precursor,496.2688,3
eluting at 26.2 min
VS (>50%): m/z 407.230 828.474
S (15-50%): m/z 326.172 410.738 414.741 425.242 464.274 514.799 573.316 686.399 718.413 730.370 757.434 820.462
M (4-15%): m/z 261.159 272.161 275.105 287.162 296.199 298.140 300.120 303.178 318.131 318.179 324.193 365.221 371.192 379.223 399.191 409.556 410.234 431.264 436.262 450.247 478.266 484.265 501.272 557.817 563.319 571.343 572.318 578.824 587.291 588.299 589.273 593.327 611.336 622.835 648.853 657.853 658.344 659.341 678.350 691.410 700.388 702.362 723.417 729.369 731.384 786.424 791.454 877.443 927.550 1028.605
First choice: EITDTVAAIHAFAK
How sure: 0.99
Modified residues: none | Elemental formula: C67H107N17O21 | Theoretical neutral mass: 1485.7827 Da | Bond coverage: 10 of 13 | Measured neutral mass: 1485.785 Da | Residues whose order the peaks leave open: E1-I2, F12-K14
Identified fragments: 272.161 -> internal-TVA | 287.162 -> y5^2+ | 300.120 -> internal-TDT-H2O | 318.131 -> internal-TDT | 326.172 -> b3-H2O | 365.221 -> y3 | 379.223 -> y7^2+ | 414.741 -> y8^2+ | 436.262 -> y4 | 464.274 -> y9^2+ | 514.799 -> y10^2+ | 572.318 -> y11^2+ | 573.316 -> y5 | 622.835 -> y12^2+ | 686.399 -> y6 | 730.370 -> b7 | 757.434 -> y7 | 828.474 -> y8 | 927.550 -> y9 | 1028.605 -> y10

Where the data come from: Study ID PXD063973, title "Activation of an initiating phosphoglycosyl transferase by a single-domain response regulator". Source species: Myxococcus xanthus DK 1622. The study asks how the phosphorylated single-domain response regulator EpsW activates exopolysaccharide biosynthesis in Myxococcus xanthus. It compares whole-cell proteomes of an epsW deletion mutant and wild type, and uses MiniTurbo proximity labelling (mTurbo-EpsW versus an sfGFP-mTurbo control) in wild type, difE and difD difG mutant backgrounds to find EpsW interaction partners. The sample: strain: DK1622 background; material: cells. Digestion was done with trypsin. Fragmentation: HCD; instrument: Orbitrap Exploris 480.